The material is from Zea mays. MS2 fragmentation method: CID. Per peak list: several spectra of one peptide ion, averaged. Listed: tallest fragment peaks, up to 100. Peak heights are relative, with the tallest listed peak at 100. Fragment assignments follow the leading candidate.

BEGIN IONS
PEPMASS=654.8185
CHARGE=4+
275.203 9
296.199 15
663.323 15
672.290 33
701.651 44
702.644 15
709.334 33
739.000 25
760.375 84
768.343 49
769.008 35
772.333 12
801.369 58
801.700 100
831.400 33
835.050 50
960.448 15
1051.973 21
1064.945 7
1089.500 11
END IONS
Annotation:
m/z 275.203: y2+
m/z 663.323: y6+
m/z 760.375: y7+
m/z 831.400: y8+
m/z 960.448: y9+
m/z 1089.500: y10+
m/z 709.334: y13++
m/z 1051.973: y19++
m/z 701.651: y19+++
m/z 768.343: y21+++
m/z 801.369: y22+++
m/z 835.050: y23+++
m/z 801.700: y22+++ M+1
Match: LTVAEPSKEEN(+0.98)AEKEEAPASDDKK
P(correct): 0.90
Mods: deamidation on N11; Molecular formula: C109H178N28O46; Calculated mass: 2615.2450 Da; Explained intensity: 79%; Cleavages seen: 11 of 23; Order not shown by the fragments: A4-E5, P6-N11, A12-K14, A19-D22